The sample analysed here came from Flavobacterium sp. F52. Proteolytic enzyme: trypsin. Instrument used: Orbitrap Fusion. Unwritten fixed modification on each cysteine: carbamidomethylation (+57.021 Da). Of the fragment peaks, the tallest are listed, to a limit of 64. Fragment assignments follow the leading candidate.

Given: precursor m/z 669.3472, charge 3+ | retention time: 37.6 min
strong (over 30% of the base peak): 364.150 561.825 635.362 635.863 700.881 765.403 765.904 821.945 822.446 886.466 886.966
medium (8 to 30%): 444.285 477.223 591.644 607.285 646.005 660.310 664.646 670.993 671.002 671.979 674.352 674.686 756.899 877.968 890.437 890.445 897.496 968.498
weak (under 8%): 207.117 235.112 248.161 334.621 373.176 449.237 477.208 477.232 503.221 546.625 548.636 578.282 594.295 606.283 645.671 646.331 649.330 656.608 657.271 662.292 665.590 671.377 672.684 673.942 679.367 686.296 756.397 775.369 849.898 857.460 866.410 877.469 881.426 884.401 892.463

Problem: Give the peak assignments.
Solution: a2 (207.117) | b2 (235.112) | y2 (248.161) | b3 (364.150) | y4 (444.285) | a4 (449.237) | b4 (477.232) | y10^2+ (561.825) | a5 (578.282) | b5 (606.283) | y11^2+ (635.362) | y11^2+ M+1 (635.863) | y16^3+ (645.671) | y16^3+ M+1 (646.005) | y12^2+ (700.881) | y13-H2O^2+ (756.397) | y13-NH3^2+ (756.899) | y13^2+ (765.403) | y13^2+ M+1 (765.904) | y14^2+ (821.945) | y14^2+ M+1 (822.446) | y15-H2O^2+ (877.469) | y15-NH3^2+ (877.968) | y15^2+ (886.466) | y15^2+ M+1 (886.966) | y8 (897.496)

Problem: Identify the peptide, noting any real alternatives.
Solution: AYEIEMFPKPNELPVTK - high